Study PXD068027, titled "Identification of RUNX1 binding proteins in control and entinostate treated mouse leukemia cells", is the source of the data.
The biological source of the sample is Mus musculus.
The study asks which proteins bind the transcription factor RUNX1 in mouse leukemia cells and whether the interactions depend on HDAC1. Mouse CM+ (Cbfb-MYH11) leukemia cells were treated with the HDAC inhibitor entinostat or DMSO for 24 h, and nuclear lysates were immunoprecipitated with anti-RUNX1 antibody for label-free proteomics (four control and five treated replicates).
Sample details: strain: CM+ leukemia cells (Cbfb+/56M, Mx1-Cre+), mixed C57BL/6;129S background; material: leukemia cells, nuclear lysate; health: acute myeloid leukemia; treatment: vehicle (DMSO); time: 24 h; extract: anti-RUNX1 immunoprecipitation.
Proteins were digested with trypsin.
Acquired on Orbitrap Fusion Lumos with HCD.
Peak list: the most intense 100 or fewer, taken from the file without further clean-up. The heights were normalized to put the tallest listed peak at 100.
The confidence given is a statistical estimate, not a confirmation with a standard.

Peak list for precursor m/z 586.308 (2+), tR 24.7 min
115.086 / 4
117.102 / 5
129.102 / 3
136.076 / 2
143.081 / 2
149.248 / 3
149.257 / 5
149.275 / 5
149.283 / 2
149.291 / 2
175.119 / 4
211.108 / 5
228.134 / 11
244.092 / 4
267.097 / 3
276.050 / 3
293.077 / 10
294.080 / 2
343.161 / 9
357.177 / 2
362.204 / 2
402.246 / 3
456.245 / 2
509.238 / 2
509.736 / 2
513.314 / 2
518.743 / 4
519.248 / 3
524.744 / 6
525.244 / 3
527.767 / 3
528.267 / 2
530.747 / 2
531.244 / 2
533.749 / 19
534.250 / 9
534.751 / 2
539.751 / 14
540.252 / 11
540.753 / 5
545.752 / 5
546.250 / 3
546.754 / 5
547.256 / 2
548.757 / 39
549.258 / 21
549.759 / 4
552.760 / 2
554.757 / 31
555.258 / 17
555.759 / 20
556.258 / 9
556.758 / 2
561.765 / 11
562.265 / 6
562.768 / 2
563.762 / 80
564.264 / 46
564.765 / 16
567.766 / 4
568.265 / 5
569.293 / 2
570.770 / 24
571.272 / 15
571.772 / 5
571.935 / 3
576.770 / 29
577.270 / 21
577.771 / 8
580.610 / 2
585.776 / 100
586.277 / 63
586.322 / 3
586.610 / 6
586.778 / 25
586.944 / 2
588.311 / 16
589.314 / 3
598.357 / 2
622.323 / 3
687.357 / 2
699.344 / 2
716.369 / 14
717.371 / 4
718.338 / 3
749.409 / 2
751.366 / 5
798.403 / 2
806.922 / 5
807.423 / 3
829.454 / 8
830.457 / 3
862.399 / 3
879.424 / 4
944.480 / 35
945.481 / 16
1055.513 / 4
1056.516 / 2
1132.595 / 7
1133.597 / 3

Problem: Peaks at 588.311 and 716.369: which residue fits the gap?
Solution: Gap 128.058: glutamine (Q), residue mass 128.059.

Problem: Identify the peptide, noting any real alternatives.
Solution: VQDLQGEGGIR (confidence 0.99)

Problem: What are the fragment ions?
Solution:
175.119  y1
402.246  y4
588.311  y6
716.369  y7
829.454  y8
944.480  y9
228.134  b2
343.161  b3
456.245  b4
699.344  y7-NH3
1055.513  y10-NH3
527.767  y10-H2O^2
211.108  b2-NH3
244.092  int GEG
357.177  int QDL
528.267  y10-H2O^2+i
589.314  y6+i
717.371  y7+i
830.457  y8+i
945.481  y9+i
1056.516  y10-NH3+i